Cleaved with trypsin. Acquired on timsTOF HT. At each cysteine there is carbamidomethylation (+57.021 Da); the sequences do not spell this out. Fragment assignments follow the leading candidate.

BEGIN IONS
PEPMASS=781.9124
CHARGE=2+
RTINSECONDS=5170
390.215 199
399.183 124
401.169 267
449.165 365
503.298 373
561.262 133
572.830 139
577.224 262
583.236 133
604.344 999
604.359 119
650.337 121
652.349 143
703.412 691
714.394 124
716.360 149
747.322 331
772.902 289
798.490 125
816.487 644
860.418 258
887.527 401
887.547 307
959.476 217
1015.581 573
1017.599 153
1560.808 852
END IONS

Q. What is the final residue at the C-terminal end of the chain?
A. Arginine [R].

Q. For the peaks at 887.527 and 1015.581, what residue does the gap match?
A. The spacing comes out at 128.054. That corresponds to glutamine (Q), residue mass 128.059.

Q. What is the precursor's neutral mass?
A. The calculation (m/z − 1.00728) × 2 returns 1561.810 Da.

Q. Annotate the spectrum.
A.
y3 390.215
y4 503.298
y5 604.344
y6 703.412
y7 816.487
y8 887.527
y9 1015.581
b4 401.169
b7 747.322
b8 860.418
b9 959.476
y7-H2O 798.490
y10-H2O^2 572.830
precursor-H2O^2 772.902
DDAF internal 449.165

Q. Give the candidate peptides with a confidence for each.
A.
1) VDDAFQALVTLTNR (prob. 0.99)